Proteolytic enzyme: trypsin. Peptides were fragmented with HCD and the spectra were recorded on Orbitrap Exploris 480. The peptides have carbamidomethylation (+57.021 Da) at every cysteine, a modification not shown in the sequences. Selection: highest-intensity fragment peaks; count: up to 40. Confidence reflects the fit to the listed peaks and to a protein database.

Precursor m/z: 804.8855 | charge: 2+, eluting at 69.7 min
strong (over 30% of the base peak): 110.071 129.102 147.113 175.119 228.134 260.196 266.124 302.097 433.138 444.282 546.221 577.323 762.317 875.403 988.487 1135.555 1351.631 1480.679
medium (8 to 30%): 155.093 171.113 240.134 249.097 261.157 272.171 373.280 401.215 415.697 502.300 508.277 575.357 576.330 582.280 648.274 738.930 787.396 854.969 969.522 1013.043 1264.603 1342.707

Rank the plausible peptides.
KESEFLLNSCPER (99%)

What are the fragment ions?
- 175.119: y1
- 240.134: b2-H2O
- 401.215: y3
- 648.274: y5
- 762.317: y6
- 875.403: y7
- 988.487: y8
- 1135.555: y9
- 1264.603: y10
- 1351.631: y11
- 1480.679: y12

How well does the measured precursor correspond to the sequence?
The theoretical value, m/z 804.8880, yields a relative error of -3.0 ppm.

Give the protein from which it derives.
IgG receptor FcRn large subunit p51 (Fcgrt, Q61559), residues 173 to 185.